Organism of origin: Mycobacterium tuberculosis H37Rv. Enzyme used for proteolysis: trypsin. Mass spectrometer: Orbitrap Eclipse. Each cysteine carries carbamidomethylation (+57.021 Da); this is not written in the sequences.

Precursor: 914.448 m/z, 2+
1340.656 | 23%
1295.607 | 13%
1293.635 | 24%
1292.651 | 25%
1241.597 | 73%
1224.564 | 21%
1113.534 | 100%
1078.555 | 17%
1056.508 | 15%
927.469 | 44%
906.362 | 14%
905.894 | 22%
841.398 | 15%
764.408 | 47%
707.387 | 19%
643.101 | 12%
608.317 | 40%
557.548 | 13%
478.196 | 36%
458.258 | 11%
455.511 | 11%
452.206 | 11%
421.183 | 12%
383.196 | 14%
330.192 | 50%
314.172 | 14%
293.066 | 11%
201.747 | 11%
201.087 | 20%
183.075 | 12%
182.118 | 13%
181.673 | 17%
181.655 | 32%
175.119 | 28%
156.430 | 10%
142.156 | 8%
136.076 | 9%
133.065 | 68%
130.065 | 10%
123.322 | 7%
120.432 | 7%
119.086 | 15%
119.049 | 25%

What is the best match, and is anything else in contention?
* EALSSVQGEYGVGNVYR 99%

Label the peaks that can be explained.
175.119 [y1], 608.317 [y5], 707.387 [y6], 764.408 [y7], 927.469 [y8], 1056.508 [y9], 1113.534 [y10], 1241.597 [y11], 1340.656 [y12], 201.087 [b2], 314.172 [b3], 1224.564 [y11-NH3], 183.075 [b2-H2O], 383.196 [b4-H2O], 478.196 [int QGEY], 136.076 [imm Y]

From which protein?
Acyl-CoA dehydrogenase FadE26 (fadE26, I6YCA3), residues 30 to 46.